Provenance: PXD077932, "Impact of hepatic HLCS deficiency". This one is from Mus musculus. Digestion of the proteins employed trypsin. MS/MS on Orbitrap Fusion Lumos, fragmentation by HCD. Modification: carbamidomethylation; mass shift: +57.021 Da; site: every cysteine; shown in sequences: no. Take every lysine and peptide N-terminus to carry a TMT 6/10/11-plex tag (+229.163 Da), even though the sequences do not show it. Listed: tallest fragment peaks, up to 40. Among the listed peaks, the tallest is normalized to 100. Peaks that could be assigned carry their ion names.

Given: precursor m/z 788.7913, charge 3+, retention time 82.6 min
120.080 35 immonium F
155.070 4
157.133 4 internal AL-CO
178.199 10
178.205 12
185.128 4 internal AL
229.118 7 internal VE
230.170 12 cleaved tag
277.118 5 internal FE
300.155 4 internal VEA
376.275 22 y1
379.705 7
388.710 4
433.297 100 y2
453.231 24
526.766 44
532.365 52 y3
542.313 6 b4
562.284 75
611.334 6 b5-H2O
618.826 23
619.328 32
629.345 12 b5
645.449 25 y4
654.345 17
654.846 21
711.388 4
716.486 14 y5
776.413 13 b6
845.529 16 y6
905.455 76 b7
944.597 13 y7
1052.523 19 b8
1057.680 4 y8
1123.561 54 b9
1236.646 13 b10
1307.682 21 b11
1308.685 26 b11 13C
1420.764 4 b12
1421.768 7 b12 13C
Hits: {"GPGTSFEFALAIVEALVGK": 0.99}
Precursor error: +0.6 ppm
Explained intensity: 67%
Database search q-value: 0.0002
Protein match: Parkinson disease protein 7 homolog (Park7, Q99LX0)
Location: 157-175
Order not shown by the fragments: G1-T4